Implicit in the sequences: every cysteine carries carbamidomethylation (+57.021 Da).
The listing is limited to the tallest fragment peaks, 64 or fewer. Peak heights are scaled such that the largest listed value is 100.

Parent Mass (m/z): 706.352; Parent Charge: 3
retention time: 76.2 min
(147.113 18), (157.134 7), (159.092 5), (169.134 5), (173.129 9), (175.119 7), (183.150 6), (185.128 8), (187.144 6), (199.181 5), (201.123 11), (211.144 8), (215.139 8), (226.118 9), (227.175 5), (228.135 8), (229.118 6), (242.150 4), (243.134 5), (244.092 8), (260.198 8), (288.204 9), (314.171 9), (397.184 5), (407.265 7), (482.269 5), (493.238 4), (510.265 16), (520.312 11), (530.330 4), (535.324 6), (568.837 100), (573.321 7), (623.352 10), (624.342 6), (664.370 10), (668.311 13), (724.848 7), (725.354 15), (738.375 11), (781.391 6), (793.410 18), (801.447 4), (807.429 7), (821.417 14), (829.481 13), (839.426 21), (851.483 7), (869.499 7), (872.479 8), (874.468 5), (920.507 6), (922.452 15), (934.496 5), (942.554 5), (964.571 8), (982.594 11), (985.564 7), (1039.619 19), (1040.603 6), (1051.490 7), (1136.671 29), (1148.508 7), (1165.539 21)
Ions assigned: 839.426 (b8), 1165.539 (y9), 147.113 (y1), 793.410 (y6), 510.265 (b5), 922.452 (y7), 821.417 (b8-H2O), 738.375 (b7), 623.352 (b6), 664.370 (y5), 260.198 (y2), 1148.508 (y9-NH3), 407.265 (y3), 1051.490 (y8), 535.324 (y4), 397.184 (b4), 482.269 (a5), 934.496 (b9-H2O), 493.238 (b5-NH3)
Call: NPQGIIDTINEEEEQFLK (almost certain, 99%)
Modified residues: none; Calculated mass: 2116.0324 Da; Explained intensity: 31%; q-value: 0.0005; From protein: Alanine--tRNA ligase (PSYICH_LOCUS14923, A0A9P0DFT0); Protein positions: 367-384; Species: Psylliodes chrysocephalus; Observed mass: 2116.034 Da

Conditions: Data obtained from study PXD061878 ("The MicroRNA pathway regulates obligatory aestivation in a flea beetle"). The sample analysed here came from Psylliodes chrysocephalus. Conditions of this sample: material: whole body, adult females (pool of 4). The protein sample was treated with trypsin for digestion. Fragmentation was carried out by HCD, with Q Exactive as the instrument.